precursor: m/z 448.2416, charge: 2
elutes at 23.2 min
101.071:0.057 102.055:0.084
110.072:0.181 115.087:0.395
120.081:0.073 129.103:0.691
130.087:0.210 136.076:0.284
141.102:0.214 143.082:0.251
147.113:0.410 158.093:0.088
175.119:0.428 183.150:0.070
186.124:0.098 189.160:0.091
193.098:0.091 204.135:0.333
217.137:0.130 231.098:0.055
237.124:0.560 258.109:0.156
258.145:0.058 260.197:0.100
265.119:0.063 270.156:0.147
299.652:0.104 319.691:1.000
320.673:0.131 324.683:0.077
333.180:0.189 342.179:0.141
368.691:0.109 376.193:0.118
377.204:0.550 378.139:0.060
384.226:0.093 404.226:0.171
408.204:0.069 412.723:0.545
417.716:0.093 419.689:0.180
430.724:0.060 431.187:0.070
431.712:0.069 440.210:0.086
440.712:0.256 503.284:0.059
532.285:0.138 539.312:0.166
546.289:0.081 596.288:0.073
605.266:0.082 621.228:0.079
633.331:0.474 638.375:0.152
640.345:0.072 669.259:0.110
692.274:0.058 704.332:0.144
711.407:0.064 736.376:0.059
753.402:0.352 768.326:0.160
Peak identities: y_1 +R = 175.119, y_4²⁺ +H[Carbamidomethyl]AV = 270.156, y_5 +V = 638.375, y_5²⁺ = 319.691, y_6 +D = 753.402, y_6²⁺ = 377.204, y_7²⁺ +A = 412.723, b_2 +AA = 143.082, b_3 +D = 258.109, y_1-NH3 = 158.093, y_6-NH3 = 736.376, y_6-NH3²⁺ = 368.691, a_2 = 115.087, imm. H = 110.072
Likeliest peptide: AADVH[Carbamidomethyl]AVR (fair)
Measured neutral mass: 894.469 Da

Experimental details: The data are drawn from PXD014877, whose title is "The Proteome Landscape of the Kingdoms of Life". The sample: organism: Gallus gallus; fraction: high-pH fraction 7. Enzyme: trypsin. Precursors were fragmented using HCD; instrument: Q Exactive.